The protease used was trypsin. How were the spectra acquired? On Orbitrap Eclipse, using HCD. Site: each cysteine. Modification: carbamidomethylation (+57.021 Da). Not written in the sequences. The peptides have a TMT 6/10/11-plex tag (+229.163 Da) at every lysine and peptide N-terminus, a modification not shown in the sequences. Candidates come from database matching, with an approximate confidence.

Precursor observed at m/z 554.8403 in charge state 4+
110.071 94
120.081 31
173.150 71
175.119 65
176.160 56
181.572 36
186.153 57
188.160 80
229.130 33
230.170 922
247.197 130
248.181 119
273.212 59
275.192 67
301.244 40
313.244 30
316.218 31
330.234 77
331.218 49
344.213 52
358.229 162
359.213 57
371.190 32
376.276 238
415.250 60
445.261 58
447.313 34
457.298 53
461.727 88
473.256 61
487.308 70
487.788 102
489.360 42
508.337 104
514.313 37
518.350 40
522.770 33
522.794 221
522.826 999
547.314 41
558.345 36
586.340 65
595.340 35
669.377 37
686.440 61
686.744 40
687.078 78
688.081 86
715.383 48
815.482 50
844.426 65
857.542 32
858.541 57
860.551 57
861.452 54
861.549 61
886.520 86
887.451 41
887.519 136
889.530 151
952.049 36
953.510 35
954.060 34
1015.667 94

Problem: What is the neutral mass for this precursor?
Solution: Subtract 1.00728 from the m/z and multiply the result by 4: 2215.332 Da.

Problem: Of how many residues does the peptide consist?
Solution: Residues: 12.

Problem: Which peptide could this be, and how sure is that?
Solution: {"QVEEEKPGAGKK": "confident, 99%"}

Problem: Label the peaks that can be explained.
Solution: 230.170 is tag ion | 330.234 is a1 | 358.229 is b1 | 376.276 is y1 | 457.298 is b2 | 508.337 is y6(2+) | 558.345 is a3 | 586.340 is b3 | 669.377 is b8-H2O(2+) | 715.383 is b4 | 844.426 is b5 | 1015.667 is y6